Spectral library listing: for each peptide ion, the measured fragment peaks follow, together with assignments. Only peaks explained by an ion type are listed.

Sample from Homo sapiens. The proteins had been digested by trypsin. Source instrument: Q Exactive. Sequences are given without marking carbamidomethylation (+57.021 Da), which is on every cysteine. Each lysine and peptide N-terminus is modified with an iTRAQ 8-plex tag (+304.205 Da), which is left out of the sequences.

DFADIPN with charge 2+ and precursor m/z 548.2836
133.061(142) (y1)
213.087(251) (y2-NH3)
230.113(999) (y2)
305.209(222) (cleaved tag)
420.235(416) (b1)
539.313(92) (a2)
567.306(104) (b2)
638.337(114) (b3)
753.368(817) (b4)
Conf.: 98%

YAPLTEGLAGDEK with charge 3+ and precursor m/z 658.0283
102.055(168) (E immonium)
136.076(225) (Y immonium)
288.119(131) (internal-TEG)
305.209(340) (cleaved tag)
440.279(129) (a1)
451.315(946) (y1)
468.273(613) (b1)
511.318(90) (a2)
539.310(999) (b2)
562.349(108) (y2-H2O)
580.358(226) (y2)
695.385(110) (y3)
749.447(318) (b4)
752.399(364) (y4)
823.443(184) (y5)
832.487(117) (b5-H2O)
850.497(86) (b5)
1036.559(369) (b7)
Conf.: 99%

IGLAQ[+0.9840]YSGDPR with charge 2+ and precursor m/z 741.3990
112.087(34) (R-NH3 immonium)
136.076(33) (Y immonium)
158.092(51) (y1-NH3)
175.119(348) (y1)
254.161(44) (y2-H2O)
255.145(85) (y2-NH3)
272.172(999) (y2)
305.209(82) (cleaved tag)
390.298(33) (a1)
418.293(136) (b1)
475.315(79) (b2)
560.404(27) (a3)
588.399(58) (b3)
659.437(34) (b4)
788.475(39) (b5)
951.533(18) (b6)
1210.626(32) (b9)
Conf.: 99%